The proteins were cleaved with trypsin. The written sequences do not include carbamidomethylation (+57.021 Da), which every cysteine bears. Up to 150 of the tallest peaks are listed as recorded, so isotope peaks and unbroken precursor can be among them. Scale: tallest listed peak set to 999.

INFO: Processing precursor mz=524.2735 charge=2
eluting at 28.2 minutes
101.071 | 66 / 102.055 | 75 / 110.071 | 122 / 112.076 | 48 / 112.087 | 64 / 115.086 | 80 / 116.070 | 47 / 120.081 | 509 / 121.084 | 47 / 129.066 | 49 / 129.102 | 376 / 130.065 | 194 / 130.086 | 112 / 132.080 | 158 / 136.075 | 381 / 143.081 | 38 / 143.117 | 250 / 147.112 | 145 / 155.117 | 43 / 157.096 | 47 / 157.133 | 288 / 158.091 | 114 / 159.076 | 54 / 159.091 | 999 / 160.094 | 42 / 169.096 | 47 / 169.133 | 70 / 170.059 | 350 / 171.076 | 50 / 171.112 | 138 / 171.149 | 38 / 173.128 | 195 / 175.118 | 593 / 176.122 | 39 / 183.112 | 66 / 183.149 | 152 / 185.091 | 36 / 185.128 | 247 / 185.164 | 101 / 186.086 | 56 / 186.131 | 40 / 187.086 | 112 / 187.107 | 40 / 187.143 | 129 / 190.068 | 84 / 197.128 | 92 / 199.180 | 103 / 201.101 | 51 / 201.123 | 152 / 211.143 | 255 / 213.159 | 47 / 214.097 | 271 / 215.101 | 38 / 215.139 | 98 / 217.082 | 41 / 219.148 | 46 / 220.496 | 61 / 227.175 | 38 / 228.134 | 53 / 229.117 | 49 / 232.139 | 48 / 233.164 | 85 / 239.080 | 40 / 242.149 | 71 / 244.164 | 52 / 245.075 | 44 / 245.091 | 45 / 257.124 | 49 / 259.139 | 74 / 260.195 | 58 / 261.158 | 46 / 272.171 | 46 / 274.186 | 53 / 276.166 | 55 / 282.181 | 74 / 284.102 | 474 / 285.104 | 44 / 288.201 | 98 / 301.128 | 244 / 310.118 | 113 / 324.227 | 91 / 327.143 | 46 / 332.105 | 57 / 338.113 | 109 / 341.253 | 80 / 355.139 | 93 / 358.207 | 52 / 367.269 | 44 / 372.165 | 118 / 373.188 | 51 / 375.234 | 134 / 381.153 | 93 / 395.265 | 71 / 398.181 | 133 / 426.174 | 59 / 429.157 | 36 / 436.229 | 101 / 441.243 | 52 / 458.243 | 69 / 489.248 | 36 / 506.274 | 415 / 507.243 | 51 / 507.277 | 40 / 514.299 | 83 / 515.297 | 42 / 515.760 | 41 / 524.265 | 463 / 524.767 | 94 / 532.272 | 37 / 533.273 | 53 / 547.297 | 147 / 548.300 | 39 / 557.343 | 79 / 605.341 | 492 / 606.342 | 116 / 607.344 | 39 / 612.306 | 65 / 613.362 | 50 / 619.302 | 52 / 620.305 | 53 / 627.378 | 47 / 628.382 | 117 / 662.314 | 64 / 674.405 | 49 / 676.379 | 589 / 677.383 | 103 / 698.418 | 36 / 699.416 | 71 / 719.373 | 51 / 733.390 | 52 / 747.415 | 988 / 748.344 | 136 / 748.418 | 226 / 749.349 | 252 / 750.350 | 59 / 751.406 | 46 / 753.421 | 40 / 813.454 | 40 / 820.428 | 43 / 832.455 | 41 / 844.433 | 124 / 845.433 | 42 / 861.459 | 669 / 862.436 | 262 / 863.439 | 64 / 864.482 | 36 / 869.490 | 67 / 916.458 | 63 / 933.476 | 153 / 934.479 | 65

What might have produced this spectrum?
* WNAAVMVTR - confident

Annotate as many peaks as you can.
159.09 imm(W) | 747.42 y7+ | 861.46 y8+ | 175.12 y1+ | 676.38 y6+ | 605.34 y5+ | 284.10 b2-NH3+ | 506.27 y4+ | 301.13 b2+ | 748.42 y7+ iso1 | 375.23 y3+ | 844.43 y8-NH3+ | 372.17 b3+ | 606.34 y5+ iso1 | 158.09 y1-NH3+ | 677.38 y6+ iso1 | 355.14 b3-NH3+ | 259.14 y2-NH3+ | 242.15 int AAV | 112.09 imm(R-NH3) | 426.17 b4-NH3+ | 276.17 y2+ | 358.21 y3-NH3+ | 373.19 int AAVM | 257.12 int NAA | 285.10 b2-NH3+ iso1 | 160.09 imm(W) iso1 | 845.43 y8-NH3+ iso1 | 515.76 precursor-NH3++ | 507.28 y4+ iso1 | 607.34 y5+ iso2 | 176.12 y1+ iso1 | 489.25 y4-NH3+

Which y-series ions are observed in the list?
y1, y2, y3, y4, y5, y6, y7 and y8.